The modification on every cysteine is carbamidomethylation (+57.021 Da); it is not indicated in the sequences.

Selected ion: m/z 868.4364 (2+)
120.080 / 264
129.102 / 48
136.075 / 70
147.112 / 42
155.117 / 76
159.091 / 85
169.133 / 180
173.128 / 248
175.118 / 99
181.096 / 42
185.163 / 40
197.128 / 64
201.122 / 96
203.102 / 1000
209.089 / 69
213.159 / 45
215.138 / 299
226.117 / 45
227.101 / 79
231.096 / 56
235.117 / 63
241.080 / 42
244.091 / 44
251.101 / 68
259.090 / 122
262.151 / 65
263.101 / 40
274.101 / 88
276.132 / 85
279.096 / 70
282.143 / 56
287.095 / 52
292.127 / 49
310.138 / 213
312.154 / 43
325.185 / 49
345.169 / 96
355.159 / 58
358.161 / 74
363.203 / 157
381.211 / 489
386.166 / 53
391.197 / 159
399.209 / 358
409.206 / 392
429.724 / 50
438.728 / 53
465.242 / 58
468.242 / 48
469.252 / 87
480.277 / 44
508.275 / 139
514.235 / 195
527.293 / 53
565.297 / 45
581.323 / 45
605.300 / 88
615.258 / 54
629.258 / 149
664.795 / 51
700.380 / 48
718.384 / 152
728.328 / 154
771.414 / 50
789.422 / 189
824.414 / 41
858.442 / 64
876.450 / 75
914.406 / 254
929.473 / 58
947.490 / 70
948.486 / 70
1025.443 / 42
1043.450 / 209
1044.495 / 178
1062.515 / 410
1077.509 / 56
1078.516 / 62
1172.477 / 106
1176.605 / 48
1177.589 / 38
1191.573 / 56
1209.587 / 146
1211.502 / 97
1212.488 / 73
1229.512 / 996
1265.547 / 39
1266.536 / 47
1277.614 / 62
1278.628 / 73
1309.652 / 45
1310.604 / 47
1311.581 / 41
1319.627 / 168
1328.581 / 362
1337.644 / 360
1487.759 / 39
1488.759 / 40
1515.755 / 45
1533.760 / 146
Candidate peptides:
1. HPQELLASADFQPVPS [99%]
Formula: C78H118N20O25 | Precursor error: +0.3 ppm | Matched intensity: 39% | Bonds covered: 10 of 15 | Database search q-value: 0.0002 | Protein: Cocaine esterase (CES2, O00748) | Species: Homo sapiens
Fragment matches: y2 203.102, b2 235.117, b5 605.300, b6 718.384, b7 789.422, b8 876.450, b8^2 438.728, b9 947.490, b10 1062.515, b11 1209.587, b12 1337.644, b14 1533.760, y4-18 381.211, b3-18 345.169, b6-18 700.380, b7-18 771.414, b8-18 858.442, b8-18^2 429.724, b9-18 929.473, b9-18^2 465.242, b10-18 1044.495, b11-18 1191.573, b12-18 1319.627, b14-18 1515.755, a12 1309.652, int. SAD 274.101, int. QPV 325.185, int. PQE 355.159, int. PQEL 468.242, int. PQELL 581.323, Imm-F 120.080, b9 M+1 948.486

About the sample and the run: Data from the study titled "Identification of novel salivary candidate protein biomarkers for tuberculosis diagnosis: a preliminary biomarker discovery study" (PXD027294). The sample was taken from Homo sapiens. Saliva from people presenting with symptoms suggestive of tuberculosis was profiled by label-free shotgun proteomics to find candidate diagnostic protein biomarkers. Eleven confirmed TB cases were age-matched with eleven patients with other respiratory diseases, and pooled TB and non-TB samples were also run. Experimental condition: material: saliva. The protease used was trypsin. Fragment spectra were generated by HCD and measured on Q Exactive.